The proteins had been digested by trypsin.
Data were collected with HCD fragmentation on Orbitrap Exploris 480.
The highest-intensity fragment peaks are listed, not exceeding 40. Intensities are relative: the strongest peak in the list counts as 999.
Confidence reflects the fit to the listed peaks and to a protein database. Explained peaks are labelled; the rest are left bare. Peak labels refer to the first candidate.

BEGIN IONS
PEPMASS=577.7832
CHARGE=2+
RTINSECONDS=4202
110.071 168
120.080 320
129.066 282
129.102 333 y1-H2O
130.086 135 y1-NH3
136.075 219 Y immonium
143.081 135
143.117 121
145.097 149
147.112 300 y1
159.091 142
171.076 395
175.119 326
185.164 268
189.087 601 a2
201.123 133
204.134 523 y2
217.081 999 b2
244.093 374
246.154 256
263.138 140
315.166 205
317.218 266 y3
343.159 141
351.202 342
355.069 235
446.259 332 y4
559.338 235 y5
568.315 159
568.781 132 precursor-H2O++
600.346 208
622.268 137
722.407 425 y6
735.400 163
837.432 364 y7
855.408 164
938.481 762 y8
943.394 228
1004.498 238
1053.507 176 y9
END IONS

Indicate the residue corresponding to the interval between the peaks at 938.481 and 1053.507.
The interval measures 115.026 and matches aspartate (D), residue mass 115.027.

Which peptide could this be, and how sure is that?
TDTDYIEIGK (very high, 99%)